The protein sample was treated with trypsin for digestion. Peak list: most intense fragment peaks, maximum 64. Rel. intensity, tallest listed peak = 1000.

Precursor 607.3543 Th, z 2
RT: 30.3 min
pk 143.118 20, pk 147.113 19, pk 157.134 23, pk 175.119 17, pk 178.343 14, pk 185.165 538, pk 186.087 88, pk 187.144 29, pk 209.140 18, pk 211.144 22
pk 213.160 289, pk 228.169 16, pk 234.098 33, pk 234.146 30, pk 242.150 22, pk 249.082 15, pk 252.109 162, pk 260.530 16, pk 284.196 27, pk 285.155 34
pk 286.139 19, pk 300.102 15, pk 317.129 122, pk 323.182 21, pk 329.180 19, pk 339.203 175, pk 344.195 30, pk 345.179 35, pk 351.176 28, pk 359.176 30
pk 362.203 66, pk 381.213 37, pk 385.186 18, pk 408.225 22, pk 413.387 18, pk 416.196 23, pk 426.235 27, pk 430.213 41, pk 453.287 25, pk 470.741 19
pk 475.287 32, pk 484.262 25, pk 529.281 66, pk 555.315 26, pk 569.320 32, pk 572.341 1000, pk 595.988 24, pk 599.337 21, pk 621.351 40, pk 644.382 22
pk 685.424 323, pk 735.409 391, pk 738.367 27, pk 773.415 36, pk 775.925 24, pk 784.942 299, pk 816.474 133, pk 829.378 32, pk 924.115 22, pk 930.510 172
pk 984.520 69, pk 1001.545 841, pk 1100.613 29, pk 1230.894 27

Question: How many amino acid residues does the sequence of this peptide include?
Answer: 11 residues.

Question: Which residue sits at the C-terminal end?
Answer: Residue: lysine (K).

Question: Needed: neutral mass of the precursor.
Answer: 1212.694 Da, obtained as 2 × (m/z − 1.00728).

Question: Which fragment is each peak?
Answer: y1 (147.113), y2 (234.146), y3 (362.203), y4 (475.287), y5 (572.341), y6 (685.424), y7 (816.474), y8 (930.510), y9 (1001.545), y10 (1100.613), b2 (213.160), b3 (284.196), b5 (529.281), y3-H2O (344.195), y3-NH3 (345.179), y5-NH3 (555.315), y9-NH3 (984.520), b4-NH3 (381.213), a2 (185.165), int AN (186.087), int LP (211.144), int LQ (242.150), int VAN (285.155), int ANM (317.129), int LQS (329.180), int PLQ (339.203), int NML (359.176), int VANM (416.196), int PLQS (426.235), int ANML (430.213)

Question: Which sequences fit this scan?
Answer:
1. IVANMLPLQSK (99%)

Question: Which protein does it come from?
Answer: Probable alpha,alpha-trehalose-phosphate synthase [UDP-forming] 8 (TPS8, Q0WUI9), residues 61 to 71 (not unique: other genes encoding it, 3).

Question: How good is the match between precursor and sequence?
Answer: The mass error is +3.3 ppm, as the calculated m/z is 607.3523.

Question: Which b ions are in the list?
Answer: b2, b3 and b5.

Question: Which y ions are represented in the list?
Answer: y1, y2, y3, y4, y5, y6, y7, y8, y9 and y10.